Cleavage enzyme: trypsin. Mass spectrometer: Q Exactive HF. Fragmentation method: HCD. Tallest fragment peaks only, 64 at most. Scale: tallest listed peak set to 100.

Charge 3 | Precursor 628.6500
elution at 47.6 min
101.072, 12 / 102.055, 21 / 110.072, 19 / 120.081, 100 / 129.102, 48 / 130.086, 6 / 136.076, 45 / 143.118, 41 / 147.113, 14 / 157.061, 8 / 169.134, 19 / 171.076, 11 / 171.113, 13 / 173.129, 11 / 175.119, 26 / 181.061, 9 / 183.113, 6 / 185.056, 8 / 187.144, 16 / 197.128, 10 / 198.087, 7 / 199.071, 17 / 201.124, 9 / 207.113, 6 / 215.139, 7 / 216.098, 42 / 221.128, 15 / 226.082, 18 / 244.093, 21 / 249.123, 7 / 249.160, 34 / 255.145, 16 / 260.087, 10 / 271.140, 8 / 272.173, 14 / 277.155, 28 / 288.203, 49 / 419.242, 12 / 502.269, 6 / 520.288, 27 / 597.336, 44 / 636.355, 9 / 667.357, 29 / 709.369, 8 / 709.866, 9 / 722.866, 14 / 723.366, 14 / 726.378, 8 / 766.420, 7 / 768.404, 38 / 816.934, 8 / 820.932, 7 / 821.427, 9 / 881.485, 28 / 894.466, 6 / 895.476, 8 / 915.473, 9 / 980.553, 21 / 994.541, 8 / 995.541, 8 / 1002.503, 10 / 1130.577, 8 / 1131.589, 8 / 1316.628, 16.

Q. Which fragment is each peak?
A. 101.07 -> immonium Q, 102.06 -> immonium E, 120.08 -> immonium F, 175.12 -> y1, 216.10 -> a2, 226.08 -> b2-H2O, 244.09 -> b2, 255.15 -> y2-NH3, 272.17 -> y2, 419.24 -> y3, 520.29 -> y4, 667.36 -> y5, 722.87 -> y12²⁺, 723.37 -> y12²⁺ isotope, 768.40 -> y6, 820.93 -> y14²⁺, 821.43 -> y14²⁺ isotope, 915.47 -> y7, 1002.50 -> y8, 1316.63 -> y11

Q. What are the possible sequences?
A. NEPVKGEQSFTFTFPR - 99%

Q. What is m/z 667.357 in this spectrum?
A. Peak m/z 667.357 -> y5: the last 5 residues (FTFPR), charge 1+.

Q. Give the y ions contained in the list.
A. y1, y2, y3, y4, y5, y6, y7, y8, y11, y12 and y14.